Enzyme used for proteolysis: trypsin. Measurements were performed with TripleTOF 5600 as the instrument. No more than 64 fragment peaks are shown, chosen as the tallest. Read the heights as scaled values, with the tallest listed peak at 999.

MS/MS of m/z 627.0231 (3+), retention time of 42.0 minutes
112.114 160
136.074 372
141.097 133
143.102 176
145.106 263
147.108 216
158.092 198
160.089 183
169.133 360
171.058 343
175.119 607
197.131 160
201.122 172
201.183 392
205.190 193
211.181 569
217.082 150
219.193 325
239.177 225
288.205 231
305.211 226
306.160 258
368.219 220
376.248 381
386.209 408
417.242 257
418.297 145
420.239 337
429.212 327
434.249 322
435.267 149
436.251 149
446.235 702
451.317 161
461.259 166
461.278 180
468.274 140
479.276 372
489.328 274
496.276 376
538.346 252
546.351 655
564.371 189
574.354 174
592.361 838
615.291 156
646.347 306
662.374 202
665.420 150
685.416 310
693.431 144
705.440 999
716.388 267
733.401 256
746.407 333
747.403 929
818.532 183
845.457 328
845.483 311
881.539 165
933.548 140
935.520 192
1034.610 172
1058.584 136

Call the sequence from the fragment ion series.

The neutral mass calculated from the precursor m/z 627.0231 and charge 3+ is 1878.047 Da.

From a start of water plus a proton (19.018), the y ions read from the C-terminal end:
y1 175.119: +156.101 = R
y2 288.205: +113.086 = L/I
y3 417.242: +129.037 = E
y? 746.407: +329.165 = a gap that this step does not resolve
y? 845.483: +99.076 = V
y? 1058.584: +213.101 = a mass that would fit N + V
What is left from the last y ion to MH+: 820.47 = a gap that this step does not resolve

The b series is read from the N-terminus and starts from a proton (1.007):
b1 376.248: +375.241 = A with the terminal +304.21
b2 489.328: +113.080 = L/I
b3 546.351: +57.023 = G
b4 693.431: +147.080 = F
b6 935.520: +242.089 = a mass that would fit N + Q

From b 693.431, y 1058.584 and the neutral mass: 128.05 = Q
From b 935.520, y 1058.584 and the neutral mass: 114.04 = N
From b 935.520, y 845.483 and the neutral mass: 99.06 = V

These steps get as far as [iTRAQ8plex]-ALGFQNVV[gap 329.165]ELR, leaving the gaps open. Any L could be I.

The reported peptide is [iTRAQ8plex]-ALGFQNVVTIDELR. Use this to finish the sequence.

329.165 = TID (calculated 329.159)
Peptide mass: 1878.052 Da (calculated).

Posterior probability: 0.99
Identified fragments:
m/z 175.12: y1
m/z 288.21: y2
m/z 417.24: y3
m/z 746.41: y6
m/z 845.48: y7
m/z 1058.58: y9
m/z 376.25: b1
m/z 489.33: b2
m/z 546.35: b3
m/z 693.43: b4
m/z 935.52: b6
m/z 1034.61: b7
m/z 158.09: y1-NH3
m/z 305.21: cleaved tag